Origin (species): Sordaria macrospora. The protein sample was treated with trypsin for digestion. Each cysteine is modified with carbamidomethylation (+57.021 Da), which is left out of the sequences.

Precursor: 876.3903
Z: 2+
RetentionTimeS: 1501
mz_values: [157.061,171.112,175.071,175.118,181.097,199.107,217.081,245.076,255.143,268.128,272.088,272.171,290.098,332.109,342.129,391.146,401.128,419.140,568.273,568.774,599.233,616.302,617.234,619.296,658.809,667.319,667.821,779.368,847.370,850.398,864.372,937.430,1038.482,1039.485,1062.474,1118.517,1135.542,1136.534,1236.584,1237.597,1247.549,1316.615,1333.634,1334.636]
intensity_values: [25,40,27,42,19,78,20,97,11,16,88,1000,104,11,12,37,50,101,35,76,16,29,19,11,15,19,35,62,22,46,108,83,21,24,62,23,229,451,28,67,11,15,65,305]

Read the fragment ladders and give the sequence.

Precursor m/z = 876.3903, charge = 2+, neutral mass = 1750.766 Da.

y-ion series, C-terminus onward, starting at 19.018 (water plus a proton):
y1 175.118: +156.100 = R
y2 272.171: +97.053 = P
y? 616.302: +344.131 = residues left unassigned
y? 779.368: +163.066 = Y
y? 850.398: +71.030 = A
y? 937.430: +87.032 = S
y? 1038.482: +101.052 = T
y? 1135.542: +97.060 = P
y? 1236.584: +101.042 = T
y? 1333.634: +97.050 = P
Remaining mass between the last y ion and MH+: 418.14 = residues left unassigned

We read the b series from the N-terminus, starting from a proton (1.007):
b2 175.071: +174.064 = a gap consistent with S + S
b3 290.098: +115.027 = D
b4 419.140: +129.042 = E
b6 617.234: +198.094 = possibly P + T

What the steps support is <gap 174.064>DEPTPTSAY<gap 344.131>PR; they leave the rest open.

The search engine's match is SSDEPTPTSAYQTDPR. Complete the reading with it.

Gap 174.064 -> SS (174.064)
Gap 344.131 -> QTD (344.133)
The peptide's calculated mass is 1750.765 Da.

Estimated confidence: 0.99
Peak annotations: 157.061 is b2-H2O, 171.112 is internal-PT-CO, 175.071 is b2, 175.118 is y1, 181.097 is internal-PT-H2O, 199.107 is internal-PT, 217.081 is internal-TD, 245.076 is internal-DE, 255.143 is y2-NH3, 272.088 is b3-H2O, 272.171 is y2, 290.098 is b3, 332.109 is internal-SDE, 342.129 is internal-DEP, 391.146 is a4, 401.128 is b4-H2O, 419.140 is b4, 568.273 is y10++, 599.233 is b6-H2O, 616.302 is y5, 617.234 is b6, 658.809 is y12-NH3++, 667.319 is y12++, 779.368 is y6, 850.398 is y7, 937.430 is y8, 1038.482 is y9, 1039.485 is y9 13C, 1118.517 is y10-NH3, 1135.542 is y10, 1236.584 is y11, 1316.615 is y12-NH3, 1333.634 is y12